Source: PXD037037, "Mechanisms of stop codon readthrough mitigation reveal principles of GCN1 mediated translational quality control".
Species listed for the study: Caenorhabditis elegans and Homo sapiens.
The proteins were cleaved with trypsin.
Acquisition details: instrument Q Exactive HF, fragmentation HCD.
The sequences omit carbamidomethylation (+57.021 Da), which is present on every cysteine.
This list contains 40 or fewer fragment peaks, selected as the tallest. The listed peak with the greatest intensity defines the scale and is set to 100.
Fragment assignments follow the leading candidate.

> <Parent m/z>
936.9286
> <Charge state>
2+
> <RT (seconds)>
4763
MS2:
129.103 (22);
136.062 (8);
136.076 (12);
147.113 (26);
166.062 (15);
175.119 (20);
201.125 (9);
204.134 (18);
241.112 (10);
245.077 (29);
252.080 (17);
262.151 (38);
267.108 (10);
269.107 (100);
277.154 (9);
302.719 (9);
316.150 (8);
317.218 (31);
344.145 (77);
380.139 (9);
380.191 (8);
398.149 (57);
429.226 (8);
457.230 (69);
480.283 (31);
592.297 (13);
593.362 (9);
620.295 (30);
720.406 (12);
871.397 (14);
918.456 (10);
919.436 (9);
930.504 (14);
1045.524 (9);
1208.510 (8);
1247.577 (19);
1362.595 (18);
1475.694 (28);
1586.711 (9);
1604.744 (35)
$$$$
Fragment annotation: 175.119 y1, 241.112 a2, 262.151 y2, 267.108 int HE, 269.107 b2, 316.150 int LDS, 380.139 b3-H2O, 380.191 int HEL, 398.149 b3, 871.397 y15²⁺, 930.504 y8, 1045.524 y9, 1247.577 y11, 1362.595 y12, 1475.694 y13, 1586.711 y14-H2O, 1604.744 y14
Peptide candidates:
- MHELDSDDALLQQDSR | confident
Modifications: none
Formula: C75H121N23O31S
Precursor error: +5.7 ppm
Measured neutral mass: 1871.843 Da
Residues whose order the peaks leave open: S6-D7, A9-D14